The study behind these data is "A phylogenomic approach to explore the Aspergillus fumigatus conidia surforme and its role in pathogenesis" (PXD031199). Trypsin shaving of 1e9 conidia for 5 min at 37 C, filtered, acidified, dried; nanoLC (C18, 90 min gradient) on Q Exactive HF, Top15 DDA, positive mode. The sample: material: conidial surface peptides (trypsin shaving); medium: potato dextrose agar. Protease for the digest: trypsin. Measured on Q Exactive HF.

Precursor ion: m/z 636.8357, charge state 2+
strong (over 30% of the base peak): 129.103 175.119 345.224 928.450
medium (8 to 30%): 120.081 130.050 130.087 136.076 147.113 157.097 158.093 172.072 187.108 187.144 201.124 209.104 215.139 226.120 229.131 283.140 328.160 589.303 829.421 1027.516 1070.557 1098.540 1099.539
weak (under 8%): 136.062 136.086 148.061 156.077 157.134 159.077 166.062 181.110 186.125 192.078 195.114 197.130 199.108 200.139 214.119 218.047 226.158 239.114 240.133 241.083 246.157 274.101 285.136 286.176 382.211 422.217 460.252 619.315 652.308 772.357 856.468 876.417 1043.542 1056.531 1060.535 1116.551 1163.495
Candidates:
1) GVGNVTREDVAR, probability 99%
PTMs: none
Theoretical neutral mass: 1271.6582 Da
Precursor mass error: -1.1 ppm
Matched intensity: 53%
Bonds covered: 7 of 11
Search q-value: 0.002
Measured neutral mass: 1271.657 Da
Peak labels: 129.10 -> a2 | 157.10 -> b2 | 158.09 -> y1-NH3 | 172.07 -> internal-GN | 175.12 -> y1 | 186.13 -> a3 | 201.12 -> internal-VT | 214.12 -> b3 | 229.13 -> y2-NH3 | 246.16 -> y2 | 328.16 -> b4 | 345.22 -> y3 | 460.25 -> y4 | 829.42 -> y7-NH3 | 928.45 -> b9 | 1027.52 -> b10 | 1099.54 -> y10-NH3